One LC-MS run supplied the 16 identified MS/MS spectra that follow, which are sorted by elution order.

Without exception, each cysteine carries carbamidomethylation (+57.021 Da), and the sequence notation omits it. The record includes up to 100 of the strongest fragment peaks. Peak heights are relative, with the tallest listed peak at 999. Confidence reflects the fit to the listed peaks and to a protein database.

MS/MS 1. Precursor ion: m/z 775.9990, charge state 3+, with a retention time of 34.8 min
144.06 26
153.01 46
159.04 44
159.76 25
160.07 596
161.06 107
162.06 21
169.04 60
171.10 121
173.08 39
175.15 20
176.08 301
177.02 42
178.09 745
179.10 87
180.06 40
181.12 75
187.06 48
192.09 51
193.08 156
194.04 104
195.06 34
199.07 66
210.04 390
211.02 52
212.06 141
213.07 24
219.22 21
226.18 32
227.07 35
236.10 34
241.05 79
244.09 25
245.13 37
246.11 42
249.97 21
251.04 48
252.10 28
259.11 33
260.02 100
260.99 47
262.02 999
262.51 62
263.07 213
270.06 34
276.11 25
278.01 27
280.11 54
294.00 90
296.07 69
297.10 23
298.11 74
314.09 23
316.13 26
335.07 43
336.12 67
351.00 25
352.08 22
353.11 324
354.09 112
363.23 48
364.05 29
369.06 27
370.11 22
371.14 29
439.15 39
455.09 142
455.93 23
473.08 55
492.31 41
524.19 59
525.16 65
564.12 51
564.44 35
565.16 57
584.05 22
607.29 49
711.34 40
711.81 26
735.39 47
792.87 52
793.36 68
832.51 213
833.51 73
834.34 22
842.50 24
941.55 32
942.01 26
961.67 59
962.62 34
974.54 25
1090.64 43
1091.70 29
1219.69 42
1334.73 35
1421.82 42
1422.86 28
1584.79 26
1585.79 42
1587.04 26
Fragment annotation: 175.15: y1, 276.11: y2, 363.23: y3, 492.31: y4, 607.29: y5, 735.39: y6, 832.51: y7, 1219.69: y10, 711.34: y12^2, 1584.79: y13, 792.87: y13^2, 842.50: y14^2, 941.55: y16^2, 187.06: b2, 316.13: b3, 169.04: b2-H2O, 298.11: b3-H2O, 524.19: b5-H2O, 159.04: a2, 833.51: y7+i
Match: EGEEPTVYSDEEEPKDESTR
P(correct): 0.90

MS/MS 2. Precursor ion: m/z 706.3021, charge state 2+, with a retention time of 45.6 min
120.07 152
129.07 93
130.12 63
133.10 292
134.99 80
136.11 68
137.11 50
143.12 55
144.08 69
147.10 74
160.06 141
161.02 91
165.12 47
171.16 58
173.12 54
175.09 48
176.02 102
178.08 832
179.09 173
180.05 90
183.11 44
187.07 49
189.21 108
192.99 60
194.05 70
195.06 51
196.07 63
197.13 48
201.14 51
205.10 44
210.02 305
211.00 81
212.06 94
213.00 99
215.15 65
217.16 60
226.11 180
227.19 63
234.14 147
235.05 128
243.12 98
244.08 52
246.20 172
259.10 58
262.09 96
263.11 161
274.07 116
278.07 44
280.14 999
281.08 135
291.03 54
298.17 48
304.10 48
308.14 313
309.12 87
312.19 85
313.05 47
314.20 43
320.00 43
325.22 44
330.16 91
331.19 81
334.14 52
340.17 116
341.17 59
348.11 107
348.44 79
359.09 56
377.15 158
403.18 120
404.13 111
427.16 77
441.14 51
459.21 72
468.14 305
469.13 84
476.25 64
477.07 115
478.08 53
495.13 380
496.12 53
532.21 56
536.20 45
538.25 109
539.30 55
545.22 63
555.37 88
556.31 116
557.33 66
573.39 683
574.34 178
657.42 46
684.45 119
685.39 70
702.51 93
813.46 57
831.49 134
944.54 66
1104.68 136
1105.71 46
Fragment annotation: 147.10: y1, 234.14: y2, 348.11: y3, 476.25: y4, 573.39: y5, 702.51: y6, 831.49: y7, 944.54: y8, 1104.68: y9, 308.14: b2, 468.14: b3, 129.07: y1-H2O, 217.16: y2-NH3, 459.21: y4-NH3, 555.37: y5-H2O, 556.31: y5-NH3, 813.46: y7-H2O, 133.10: a1, 280.14: a2, 120.07: imm. F, 469.13: b3+i, 574.34: y5+i, 1105.71: y9+i
Match: CFCLEEPQNSK
P(correct): 0.99

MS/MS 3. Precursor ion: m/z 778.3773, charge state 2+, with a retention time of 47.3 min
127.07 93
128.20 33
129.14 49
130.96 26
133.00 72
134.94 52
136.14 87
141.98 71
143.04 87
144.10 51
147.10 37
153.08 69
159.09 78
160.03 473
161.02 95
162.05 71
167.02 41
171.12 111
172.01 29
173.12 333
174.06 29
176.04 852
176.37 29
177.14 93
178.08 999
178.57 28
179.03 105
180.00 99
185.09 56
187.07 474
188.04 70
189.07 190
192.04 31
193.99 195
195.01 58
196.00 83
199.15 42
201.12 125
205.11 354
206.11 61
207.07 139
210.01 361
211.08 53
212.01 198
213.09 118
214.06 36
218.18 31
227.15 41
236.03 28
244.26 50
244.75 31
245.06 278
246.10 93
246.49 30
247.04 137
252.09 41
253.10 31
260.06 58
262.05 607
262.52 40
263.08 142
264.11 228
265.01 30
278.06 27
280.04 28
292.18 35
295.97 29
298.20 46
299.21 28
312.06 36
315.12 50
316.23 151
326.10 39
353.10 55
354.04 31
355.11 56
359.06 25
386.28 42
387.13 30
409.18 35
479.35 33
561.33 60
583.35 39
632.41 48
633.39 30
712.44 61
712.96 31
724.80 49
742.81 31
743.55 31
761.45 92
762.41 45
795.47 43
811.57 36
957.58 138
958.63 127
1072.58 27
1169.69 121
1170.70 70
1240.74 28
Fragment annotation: 147.10: y1, 561.33: y5, 632.41: y6, 761.45: y7, 957.58: y9, 1072.58: y10, 1169.69: y11, 1240.74: y12, 201.12: b2, 316.23: b3, 795.47: b8, 129.14: y1-H2O, 298.20: b3-H2O, 173.12: a2, 762.41: y7+i, 1170.70: y11+i
Match: TVDAPDPVEAGEEVK
P(correct): 0.90

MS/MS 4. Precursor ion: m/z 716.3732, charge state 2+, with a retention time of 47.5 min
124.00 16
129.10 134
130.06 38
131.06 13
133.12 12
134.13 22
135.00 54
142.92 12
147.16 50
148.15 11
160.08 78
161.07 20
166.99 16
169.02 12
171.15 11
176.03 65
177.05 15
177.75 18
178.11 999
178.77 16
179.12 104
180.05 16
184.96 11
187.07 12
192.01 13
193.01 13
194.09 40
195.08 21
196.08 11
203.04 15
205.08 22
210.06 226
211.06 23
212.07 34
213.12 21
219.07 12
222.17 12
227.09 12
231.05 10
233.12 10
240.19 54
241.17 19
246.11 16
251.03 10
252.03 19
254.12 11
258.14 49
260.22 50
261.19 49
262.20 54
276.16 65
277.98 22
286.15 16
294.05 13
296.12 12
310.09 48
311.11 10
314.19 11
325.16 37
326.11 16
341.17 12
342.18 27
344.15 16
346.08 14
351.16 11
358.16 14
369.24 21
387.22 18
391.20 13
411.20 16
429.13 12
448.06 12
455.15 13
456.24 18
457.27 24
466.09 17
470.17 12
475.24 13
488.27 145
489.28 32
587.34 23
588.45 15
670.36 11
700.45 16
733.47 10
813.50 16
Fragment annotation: 147.16: y1, 276.16: y2, 587.34: y5, 129.10: y1-H2O, 240.19: b2-H2O, 369.24: b3-H2O, 488.27: y4 or b4
Match: EKETMIIVPDEK
P(correct): 0.90

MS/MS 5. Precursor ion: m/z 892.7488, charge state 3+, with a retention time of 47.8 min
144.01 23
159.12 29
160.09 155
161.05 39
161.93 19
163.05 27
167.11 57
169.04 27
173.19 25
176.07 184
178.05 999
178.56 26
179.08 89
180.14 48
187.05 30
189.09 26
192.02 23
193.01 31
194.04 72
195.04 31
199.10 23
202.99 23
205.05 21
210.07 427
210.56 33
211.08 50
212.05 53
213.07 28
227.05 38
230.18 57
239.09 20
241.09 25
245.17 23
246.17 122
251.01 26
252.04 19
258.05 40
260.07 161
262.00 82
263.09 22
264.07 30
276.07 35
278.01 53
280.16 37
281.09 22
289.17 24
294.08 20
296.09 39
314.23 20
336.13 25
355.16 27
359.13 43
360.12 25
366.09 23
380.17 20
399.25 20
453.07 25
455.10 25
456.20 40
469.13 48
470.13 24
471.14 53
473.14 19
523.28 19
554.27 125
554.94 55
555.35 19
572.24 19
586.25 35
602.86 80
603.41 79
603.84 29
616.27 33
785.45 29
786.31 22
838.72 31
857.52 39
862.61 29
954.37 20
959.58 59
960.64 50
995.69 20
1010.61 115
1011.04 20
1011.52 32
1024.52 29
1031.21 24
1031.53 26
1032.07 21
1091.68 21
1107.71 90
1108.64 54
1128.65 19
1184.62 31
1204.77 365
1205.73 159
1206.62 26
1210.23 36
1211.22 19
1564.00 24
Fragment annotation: 246.17: y2, 210.07: y4^2, 586.25: y6, 1010.61: y12, 1107.71: y13, 554.27: y13^2, 1204.77: y14, 602.86: y14^2, 1564.00: y17, 1031.21: y22^2, 1210.23: y25^2, 355.16: b3, 178.05: b3^2, 616.27: b5, 1184.62: b11, 1024.52: b9-H2O, 230.18: a2, 1108.64: y13+i, 1205.73: y14+i
Match: CPPCTPESLAACKPPPGAAAGPAGDAR
P(correct): 0.99

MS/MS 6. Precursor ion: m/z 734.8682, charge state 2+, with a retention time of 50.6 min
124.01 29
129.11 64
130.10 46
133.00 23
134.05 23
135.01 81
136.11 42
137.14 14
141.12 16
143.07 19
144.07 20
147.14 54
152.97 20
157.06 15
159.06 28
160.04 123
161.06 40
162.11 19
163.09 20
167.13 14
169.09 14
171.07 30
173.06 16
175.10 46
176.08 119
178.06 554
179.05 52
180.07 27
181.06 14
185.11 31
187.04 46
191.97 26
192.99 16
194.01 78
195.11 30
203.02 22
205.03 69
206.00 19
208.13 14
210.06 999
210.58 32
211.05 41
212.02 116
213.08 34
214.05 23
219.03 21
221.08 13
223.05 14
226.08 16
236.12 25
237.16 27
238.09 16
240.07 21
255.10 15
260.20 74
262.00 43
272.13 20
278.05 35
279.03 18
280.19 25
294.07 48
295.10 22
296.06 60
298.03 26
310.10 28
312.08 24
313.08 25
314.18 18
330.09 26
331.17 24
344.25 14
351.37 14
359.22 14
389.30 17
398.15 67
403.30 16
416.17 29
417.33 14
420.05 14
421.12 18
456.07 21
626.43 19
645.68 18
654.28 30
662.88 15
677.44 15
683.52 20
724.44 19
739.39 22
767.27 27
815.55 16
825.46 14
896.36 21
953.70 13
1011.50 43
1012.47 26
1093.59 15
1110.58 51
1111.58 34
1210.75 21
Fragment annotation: 147.14: y1, 260.20: y2, 187.04: b2, 654.28: b6, 767.27: b7, 896.36: b8, 1011.50: b9, 1110.58: b10, 129.11: y1-H2O, 159.06: a2, 739.39: a7, 1012.47: b9+i, 1111.58: b10+i
Match: DASDQHIEDVVLK
P(correct): 0.90

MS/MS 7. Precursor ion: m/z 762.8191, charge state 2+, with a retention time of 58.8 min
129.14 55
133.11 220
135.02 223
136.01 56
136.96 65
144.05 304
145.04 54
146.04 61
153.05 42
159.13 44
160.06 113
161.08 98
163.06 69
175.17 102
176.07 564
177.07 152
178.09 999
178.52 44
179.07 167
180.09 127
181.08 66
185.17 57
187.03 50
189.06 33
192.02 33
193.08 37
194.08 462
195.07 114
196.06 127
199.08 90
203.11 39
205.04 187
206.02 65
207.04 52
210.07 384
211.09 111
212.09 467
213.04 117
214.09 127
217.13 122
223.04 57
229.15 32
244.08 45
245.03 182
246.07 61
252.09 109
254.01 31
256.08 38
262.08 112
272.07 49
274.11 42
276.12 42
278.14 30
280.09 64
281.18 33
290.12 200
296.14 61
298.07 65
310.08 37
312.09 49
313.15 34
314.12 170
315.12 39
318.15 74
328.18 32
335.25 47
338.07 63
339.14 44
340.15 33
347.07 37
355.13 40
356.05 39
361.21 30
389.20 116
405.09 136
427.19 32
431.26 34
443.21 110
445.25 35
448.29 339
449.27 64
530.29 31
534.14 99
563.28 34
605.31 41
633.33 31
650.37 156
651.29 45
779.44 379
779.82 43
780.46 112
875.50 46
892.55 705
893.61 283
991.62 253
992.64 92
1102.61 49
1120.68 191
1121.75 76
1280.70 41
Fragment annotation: 175.17: y1, 335.25: y2, 448.29: y3, 563.28: y4, 650.37: y5, 779.44: y6, 892.55: y7, 991.62: y8, 1120.68: y9, 1280.70: y10, 245.03: b2, 405.09: b3, 534.14: b4, 318.15: y2-NH3, 431.26: y3-NH3, 1102.61: y9-H2O, 217.13: a2, 605.31: a5, 449.27: y3+i, 651.29: y5+i, 893.61: y7+i, 992.64: y8+i, 1121.75: y9+i
Match: DECEVLESDLCR
P(correct): 0.99

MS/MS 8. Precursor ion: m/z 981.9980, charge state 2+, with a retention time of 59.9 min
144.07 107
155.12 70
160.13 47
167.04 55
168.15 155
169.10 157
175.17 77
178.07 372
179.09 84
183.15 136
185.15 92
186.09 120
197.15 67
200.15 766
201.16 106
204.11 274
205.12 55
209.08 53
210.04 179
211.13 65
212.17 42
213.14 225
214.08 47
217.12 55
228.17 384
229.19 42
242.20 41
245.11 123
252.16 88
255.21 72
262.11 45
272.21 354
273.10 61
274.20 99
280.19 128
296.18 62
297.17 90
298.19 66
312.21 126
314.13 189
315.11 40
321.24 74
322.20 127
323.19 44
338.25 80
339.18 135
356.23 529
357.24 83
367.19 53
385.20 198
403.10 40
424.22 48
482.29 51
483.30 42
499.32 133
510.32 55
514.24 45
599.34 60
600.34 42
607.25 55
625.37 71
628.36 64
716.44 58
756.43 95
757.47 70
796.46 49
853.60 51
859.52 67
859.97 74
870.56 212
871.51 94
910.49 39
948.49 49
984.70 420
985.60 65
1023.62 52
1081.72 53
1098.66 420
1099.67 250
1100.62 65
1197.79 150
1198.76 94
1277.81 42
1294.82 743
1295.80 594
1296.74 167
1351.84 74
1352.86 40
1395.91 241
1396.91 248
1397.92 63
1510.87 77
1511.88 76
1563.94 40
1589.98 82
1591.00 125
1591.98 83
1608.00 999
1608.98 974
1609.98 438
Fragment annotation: 175.17: y1, 272.21: y2, 385.20: y3, 499.32: y4, 628.36: y5, 756.43: y6, 870.56: y7, 1098.66: y9, 1197.79: y10, 1294.82: y11, 1395.91: y12, 1510.87: y13, 1608.00: y14, 228.17: b2, 356.23: b3, 255.21: y2-NH3, 482.29: y4-NH3, 853.60: y7-NH3, 1081.72: y9-NH3, 1277.81: y11-NH3, 1589.98: y14-H2O, 1591.00: y14-NH3, 210.04: b2-H2O, 338.25: b3-H2O, 339.18: b3-NH3, 200.15: a2, 357.24: b3+i, 871.51: y7+i, 1099.67: y9+i, 1198.76: y10+i, 1295.80: y11+i, 1396.91: y12+i, 1511.88: y13+i, 1591.98: y14-NH3+i, 1608.98: y14+i
Match: NLQPDTPVDINQENIPR
P(correct): 0.99

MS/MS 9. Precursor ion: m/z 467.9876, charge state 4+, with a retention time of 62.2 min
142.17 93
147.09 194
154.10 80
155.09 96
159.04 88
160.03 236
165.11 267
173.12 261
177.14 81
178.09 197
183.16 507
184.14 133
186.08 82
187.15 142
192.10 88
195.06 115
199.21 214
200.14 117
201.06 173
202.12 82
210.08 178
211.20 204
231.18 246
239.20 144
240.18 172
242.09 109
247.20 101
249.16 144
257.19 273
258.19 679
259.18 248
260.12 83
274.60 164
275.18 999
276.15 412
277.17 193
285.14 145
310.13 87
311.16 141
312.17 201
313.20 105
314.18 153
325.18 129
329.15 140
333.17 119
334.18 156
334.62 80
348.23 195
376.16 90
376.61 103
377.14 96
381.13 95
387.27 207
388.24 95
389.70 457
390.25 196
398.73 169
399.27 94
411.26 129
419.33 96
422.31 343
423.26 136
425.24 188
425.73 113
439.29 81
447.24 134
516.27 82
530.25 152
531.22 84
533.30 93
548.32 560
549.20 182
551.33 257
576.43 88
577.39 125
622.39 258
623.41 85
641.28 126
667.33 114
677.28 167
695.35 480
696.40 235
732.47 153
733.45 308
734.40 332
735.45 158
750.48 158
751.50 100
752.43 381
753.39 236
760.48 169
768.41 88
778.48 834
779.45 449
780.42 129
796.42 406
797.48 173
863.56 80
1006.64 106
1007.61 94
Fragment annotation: 147.09: y1, 422.31: y3, 551.33: y4, 622.39: y5, 750.48: y6, 863.56: y7, 419.33: b4, 548.32: b5, 695.35: b6, 348.23: b6^2, 796.42: b7, 398.73: b7^2, 447.24: b8^2, 533.30: y4-H2O, 732.47: y6-H2O, 733.45: y6-NH3, 314.18: b3-H2O, 530.25: b5-H2O, 778.48: b7-H2O, 247.20: a2, 257.19: b2-H2O or y2-H2O, 275.18: y2 or b2, 423.26: y3+i, 549.20: b5+i, 623.41: y5+i, 696.40: b6+i, 751.50: y6+i, 779.45: b7-H2O+i, 797.48: b7+i
Match: HHGSEFTPLLQAEFQK
P(correct): 0.99

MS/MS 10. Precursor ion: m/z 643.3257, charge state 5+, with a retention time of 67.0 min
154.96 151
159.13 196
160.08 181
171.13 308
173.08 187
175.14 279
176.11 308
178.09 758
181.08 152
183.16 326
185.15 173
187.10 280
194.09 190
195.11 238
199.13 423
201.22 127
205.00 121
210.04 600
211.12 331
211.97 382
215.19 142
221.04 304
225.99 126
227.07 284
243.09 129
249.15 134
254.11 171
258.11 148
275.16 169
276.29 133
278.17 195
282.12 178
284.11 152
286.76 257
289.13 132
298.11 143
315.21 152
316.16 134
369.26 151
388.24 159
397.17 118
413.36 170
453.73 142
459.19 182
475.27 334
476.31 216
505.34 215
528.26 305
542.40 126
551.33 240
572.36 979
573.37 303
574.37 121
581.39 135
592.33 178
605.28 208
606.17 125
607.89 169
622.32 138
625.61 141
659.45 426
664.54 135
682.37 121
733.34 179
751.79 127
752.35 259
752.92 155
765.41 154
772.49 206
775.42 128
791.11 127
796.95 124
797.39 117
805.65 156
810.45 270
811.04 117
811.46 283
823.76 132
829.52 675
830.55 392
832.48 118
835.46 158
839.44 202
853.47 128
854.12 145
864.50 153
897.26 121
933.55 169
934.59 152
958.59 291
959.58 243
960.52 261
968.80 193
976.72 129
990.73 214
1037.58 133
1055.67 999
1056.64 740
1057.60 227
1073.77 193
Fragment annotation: 175.14: y1, 289.13: y2, 388.24: y3, 475.27: y4, 572.36: y5, 659.45: y6, 772.49: y7, 829.52: y8, 958.59: y9, 1055.67: y10, 528.26: y10^2, 864.50: y16^2, 811.46: y8-H2O, 183.16: a2, 573.37: y5+i, 830.55: y8+i, 1056.64: y10+i
Match: LPTTLELGHCIIHAENDDKPEGLSPSVNR
P(correct): 0.99

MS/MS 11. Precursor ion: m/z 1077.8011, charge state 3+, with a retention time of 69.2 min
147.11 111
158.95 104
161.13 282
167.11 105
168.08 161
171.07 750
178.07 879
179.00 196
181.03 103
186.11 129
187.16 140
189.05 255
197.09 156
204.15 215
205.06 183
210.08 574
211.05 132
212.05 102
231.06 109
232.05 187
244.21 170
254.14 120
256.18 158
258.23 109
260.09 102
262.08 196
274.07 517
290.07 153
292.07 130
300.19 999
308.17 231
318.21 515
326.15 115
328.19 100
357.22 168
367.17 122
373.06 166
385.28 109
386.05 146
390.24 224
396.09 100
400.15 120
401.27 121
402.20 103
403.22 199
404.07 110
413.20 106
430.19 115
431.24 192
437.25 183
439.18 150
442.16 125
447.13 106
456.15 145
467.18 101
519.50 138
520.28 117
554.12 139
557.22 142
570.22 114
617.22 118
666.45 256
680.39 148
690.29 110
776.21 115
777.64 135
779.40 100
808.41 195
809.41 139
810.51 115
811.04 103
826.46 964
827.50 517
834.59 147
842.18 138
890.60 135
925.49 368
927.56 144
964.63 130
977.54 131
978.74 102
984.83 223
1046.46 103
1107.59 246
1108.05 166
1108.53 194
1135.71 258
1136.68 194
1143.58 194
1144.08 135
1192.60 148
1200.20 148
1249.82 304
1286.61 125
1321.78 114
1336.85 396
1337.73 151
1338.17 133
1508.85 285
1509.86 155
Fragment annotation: 147.11: y1, 262.08: y2, 390.24: y3, 519.50: y4, 666.45: y5, 826.46: y6, 925.49: y7, 1135.71: y9, 1192.60: y10, 1249.82: y11, 1336.85: y12, 1508.85: y14, 1107.59: y21^2, 189.05: b2, 318.21: b3, 431.24: b4, 834.59: b8, 244.21: y2-H2O, 808.41: y6-H2O, 171.07: b2-H2O, 300.19: b3-H2O, 413.20: b4-H2O, 161.13: a2, 827.50: y6+i, 1136.68: y9+i, 1337.73: y12+i, 1509.86: y14+i
Match: STELCAGDLAGGTDSCQGDSGGPLVCFEKDK
P(correct): 0.99

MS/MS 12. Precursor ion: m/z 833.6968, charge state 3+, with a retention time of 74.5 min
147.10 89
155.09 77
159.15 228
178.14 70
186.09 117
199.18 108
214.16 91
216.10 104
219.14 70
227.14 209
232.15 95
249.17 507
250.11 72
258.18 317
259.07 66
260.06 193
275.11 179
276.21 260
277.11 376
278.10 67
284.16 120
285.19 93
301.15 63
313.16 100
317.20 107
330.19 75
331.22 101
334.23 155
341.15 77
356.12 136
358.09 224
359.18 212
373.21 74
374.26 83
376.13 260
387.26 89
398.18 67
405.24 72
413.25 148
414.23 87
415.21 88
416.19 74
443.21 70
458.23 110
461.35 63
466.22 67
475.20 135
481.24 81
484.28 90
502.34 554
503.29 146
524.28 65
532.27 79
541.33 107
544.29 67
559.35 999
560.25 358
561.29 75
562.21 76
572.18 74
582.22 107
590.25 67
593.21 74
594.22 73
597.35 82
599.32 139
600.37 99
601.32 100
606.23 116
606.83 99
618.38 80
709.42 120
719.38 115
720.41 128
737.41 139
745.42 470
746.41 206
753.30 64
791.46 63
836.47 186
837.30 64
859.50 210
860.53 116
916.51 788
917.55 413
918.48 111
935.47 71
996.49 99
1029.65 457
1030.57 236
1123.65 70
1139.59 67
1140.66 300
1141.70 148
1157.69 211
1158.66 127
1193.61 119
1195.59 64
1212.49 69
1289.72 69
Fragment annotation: 147.10: y1, 276.21: y2, 405.24: y3, 502.34: y4, 559.35: y5, 745.42: y6, 373.21: y6^2, 859.50: y7, 916.51: y8, 1029.65: y9, 1157.69: y10, 277.11: b2, 334.23: b3, 737.41: b7, 836.47: b8, 996.49: b9, 606.23: b11^2, 258.18: y2-H2O, 387.26: y3-H2O, 484.28: y4-H2O, 541.33: y5-H2O, 1139.59: y10-H2O, 1140.66: y10-NH3, 719.38: b7-H2O, 597.35: b11-H2O^2, 249.17: a2, 709.42: a7, 159.15: imm. W, 503.29: y4+i, 560.25: y5+i, 746.41: y6+i, 837.30: b8+i, 860.53: y7+i, 917.55: y8+i, 1030.57: y9+i, 1141.70: y10-NH3+i, 1158.66: y10+i
Match: FEGSGCVVCNTMQLGNWGPEEK
P(correct): 0.99

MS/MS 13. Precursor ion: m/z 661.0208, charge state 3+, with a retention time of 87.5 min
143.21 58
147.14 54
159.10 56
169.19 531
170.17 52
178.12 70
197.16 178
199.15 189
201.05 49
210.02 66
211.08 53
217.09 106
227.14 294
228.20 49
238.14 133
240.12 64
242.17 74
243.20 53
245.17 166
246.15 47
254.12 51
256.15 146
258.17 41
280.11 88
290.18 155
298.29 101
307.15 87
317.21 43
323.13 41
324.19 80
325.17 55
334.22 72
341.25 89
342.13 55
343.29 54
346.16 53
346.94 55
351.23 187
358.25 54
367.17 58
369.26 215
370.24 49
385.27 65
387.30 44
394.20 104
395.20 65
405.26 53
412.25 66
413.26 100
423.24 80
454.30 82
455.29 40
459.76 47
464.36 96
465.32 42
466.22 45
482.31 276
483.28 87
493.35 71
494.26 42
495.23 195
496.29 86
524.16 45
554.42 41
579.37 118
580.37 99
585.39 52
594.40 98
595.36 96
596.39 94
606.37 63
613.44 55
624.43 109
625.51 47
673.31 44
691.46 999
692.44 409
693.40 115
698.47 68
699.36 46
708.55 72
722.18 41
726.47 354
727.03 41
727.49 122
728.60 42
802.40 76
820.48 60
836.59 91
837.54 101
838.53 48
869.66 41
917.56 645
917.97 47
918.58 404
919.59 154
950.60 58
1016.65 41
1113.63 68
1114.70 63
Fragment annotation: 147.14: y1, 307.15: y2, 394.20: y3, 495.23: y4, 594.40: y5, 691.46: y6, 820.48: y7, 917.56: y8, 1016.65: y9, 1113.63: y10, 143.21: b2, 240.12: b3, 256.15: b6^2, 624.43: b7, 290.18: y2-NH3, 802.40: y7-H2O, 493.35: b6-H2O, 606.37: b7-H2O, 496.29: y4+i, 625.51: b7+i, 692.44: y6+i
Match: AAPASILPFPVPEPVTSCK
P(correct): 0.99

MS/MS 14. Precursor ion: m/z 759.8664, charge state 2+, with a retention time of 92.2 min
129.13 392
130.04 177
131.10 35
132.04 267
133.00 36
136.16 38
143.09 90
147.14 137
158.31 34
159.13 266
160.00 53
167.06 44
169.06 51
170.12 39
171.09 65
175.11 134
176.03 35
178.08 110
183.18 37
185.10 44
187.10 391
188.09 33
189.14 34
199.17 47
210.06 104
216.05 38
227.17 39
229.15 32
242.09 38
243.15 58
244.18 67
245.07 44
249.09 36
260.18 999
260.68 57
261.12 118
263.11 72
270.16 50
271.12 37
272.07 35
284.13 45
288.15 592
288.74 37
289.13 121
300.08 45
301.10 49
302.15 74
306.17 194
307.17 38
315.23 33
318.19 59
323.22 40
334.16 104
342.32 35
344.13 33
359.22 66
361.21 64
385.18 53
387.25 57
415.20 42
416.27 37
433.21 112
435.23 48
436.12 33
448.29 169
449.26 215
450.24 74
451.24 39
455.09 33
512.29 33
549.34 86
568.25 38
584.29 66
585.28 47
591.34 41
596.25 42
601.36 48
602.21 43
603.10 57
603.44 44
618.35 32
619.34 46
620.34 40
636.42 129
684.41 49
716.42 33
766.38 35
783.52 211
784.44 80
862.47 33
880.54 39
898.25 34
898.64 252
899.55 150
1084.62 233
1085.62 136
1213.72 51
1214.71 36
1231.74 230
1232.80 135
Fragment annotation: 147.14: y1, 361.21: y3, 448.29: y4, 549.34: y5, 636.42: y6, 783.52: y7, 898.64: y8, 1084.62: y9, 1231.74: y10, 288.15: b2, 435.23: b3, 129.13: y1-H2O, 618.35: y6-H2O, 619.34: y6-NH3, 880.54: y8-H2O, 1213.72: y10-H2O, 270.16: b2-H2O, 260.18: a2 or y2, 159.13: imm. W, 784.44: y7+i, 899.55: y8+i, 1085.62: y9+i, 1232.80: y10+i
Match: TWFWDFSTSTIK
P(correct): 0.99

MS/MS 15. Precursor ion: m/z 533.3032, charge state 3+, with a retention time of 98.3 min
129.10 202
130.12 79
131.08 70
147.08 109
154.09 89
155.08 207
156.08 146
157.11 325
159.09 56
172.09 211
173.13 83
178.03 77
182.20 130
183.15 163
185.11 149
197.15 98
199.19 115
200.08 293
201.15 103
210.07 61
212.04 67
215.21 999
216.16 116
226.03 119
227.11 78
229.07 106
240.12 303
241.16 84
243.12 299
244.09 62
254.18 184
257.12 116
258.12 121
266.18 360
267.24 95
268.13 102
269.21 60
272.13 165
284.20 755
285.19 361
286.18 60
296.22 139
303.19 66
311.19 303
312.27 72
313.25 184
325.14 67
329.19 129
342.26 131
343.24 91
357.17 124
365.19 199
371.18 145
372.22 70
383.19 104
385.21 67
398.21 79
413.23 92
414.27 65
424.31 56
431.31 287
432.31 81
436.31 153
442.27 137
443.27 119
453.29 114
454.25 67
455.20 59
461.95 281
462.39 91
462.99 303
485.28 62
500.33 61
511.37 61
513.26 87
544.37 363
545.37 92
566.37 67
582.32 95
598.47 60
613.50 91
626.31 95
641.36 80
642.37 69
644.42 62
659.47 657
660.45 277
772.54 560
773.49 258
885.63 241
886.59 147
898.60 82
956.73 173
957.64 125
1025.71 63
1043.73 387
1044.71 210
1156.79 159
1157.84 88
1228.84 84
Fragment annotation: 147.08: y1, 284.20: y2, 431.31: y3, 544.37: y4, 659.47: y5, 772.54: y6, 885.63: y7, 296.22: y7^3, 956.73: y8, 1043.73: y9, 1156.79: y10, 243.12: b2, 371.18: b3, 442.27: b4, 357.17: b7^2, 266.18: y2-H2O, 1025.71: y9-H2O, 424.31: b4-H2O, 215.21: a2, 432.31: y3+i, 545.37: y4+i, 660.45: y5+i, 773.49: y6+i, 886.59: y7+i, 957.64: y8+i, 1044.71: y9+i, 1157.84: y10+i
Match: LEQAISALIDLFHK
P(correct): 0.99

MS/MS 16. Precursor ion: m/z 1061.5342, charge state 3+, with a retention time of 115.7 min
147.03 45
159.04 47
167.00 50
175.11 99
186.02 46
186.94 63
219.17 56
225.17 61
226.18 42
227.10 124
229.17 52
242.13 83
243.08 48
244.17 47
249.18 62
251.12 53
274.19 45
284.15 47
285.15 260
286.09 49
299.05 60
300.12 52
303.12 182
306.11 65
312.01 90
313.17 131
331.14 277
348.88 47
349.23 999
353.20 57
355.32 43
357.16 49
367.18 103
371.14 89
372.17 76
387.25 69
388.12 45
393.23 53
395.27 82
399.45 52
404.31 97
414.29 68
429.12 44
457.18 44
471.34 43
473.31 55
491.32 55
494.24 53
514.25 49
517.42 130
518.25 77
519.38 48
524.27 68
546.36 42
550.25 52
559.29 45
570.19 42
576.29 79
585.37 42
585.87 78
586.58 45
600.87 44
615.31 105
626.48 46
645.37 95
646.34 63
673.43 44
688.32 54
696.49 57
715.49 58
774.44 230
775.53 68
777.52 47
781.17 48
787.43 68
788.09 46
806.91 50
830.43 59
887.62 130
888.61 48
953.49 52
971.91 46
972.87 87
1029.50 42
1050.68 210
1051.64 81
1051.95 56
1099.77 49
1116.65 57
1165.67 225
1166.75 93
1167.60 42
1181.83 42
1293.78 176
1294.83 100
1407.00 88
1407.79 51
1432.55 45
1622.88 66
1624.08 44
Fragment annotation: 175.11: y1, 303.12: y3, 404.31: y4, 517.42: y5, 645.37: y6, 774.44: y7, 887.62: y8, 1050.68: y9, 1165.67: y10, 1293.78: y11, 1407.00: y12, 1622.88: y14, 186.02: b2, 688.32: b6, 787.43: b7, 1116.65: b10, 781.17: b15^2, 229.17: y2-NH3, 285.15: y3-H2O, 395.27: b4-NH3, 775.53: y7+i, 888.61: y8+i, 1051.64: y9+i, 1166.75: y10+i, 1294.83: y11+i
Match: QGLLEFVDITAASNTSEIQDYLEQLTGAR
P(correct): 0.99

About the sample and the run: Protease for the digest: trypsin. Note that fragmentation was by HCD. Fragment masses are of low resolution, good to about 0.5 m/z.